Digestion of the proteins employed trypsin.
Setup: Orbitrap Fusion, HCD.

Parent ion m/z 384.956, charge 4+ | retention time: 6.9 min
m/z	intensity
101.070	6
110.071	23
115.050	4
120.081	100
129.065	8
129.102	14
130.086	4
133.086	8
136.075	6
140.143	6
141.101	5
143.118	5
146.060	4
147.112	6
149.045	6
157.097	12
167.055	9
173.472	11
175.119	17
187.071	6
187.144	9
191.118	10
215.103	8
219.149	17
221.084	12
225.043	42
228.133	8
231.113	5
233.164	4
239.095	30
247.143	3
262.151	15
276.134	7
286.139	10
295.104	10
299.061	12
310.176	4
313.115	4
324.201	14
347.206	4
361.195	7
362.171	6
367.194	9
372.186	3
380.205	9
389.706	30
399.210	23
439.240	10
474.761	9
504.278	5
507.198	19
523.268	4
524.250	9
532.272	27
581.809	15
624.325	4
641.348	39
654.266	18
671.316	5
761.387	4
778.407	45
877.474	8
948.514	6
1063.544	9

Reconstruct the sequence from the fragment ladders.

From precursor m/z 384.956 and charge 4+, the neutral mass comes to 1535.795 Da.

We read the y series from the C-terminus, starting from water plus a proton (19.018):
y1 175.119: +156.101 = R
y2 262.151: +87.032 = S
y3 399.210: +137.059 = H
y? 641.348: +242.138 = a gap that could be E + L/I, or K + N
y? 778.407: +137.059 = H
y? 877.474: +99.067 = V
y? 948.514: +71.040 = A
y? 1063.544: +115.030 = D
From the end of the y ladder to the whole peptide (MH+): 473.26 = a gap, not read here

Start at 1.007 (a proton) and follow the b series from the N-terminus:
b? 157.097: +156.090 = a gap that could be R, or G + V
b? 228.133: +71.036 = A

Given the precursor mass, the b ion at 228.133 and the y ion at 1063.544 break bonds that are 246.13 apart: a gap that could be F + V

Putting the steps together: {156.090}A{246.13}DAVH{242.138}HSR. This is not a full sequence.

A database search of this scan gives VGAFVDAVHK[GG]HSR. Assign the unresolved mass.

156.090: VG, 156.090 by calculation
246.13: FV, 246.137 by calculation
242.138: K[GG], 242.138 by calculation
The whole peptide comes to 1535.796 Da, against 1535.795 measured.

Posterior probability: 99%
Ion assignments:
* 101.070 = internal GA-CO
* 110.071 = immonium H
* 120.081 = immonium F
* 129.065 = internal GA
* 129.102 = a2
* 157.097 = b2
* 175.119 = y1
* 187.071 = internal DA
* 215.103 = internal VD
* 219.149 = internal FV-CO
* 228.133 = b3
* 247.143 = internal FV
* 262.151 = y2
* 276.134 = internal GAF
* 286.139 = internal VDA
* 362.171 = internal FVD
* 380.205 = b10 3+
* 389.706 = y5 2+
* 399.210 = y3
* 439.240 = y6 2+
* 474.761 = y7 2+
* 523.268 = y8-H2O 2+
* 532.272 = y8 2+
* 581.809 = y9 2+
* 624.325 = y4-NH3
* 641.348 = y4
* 761.387 = y5-NH3
* 778.407 = y5
* 877.474 = y6
* 948.514 = y7
* 1063.544 = y8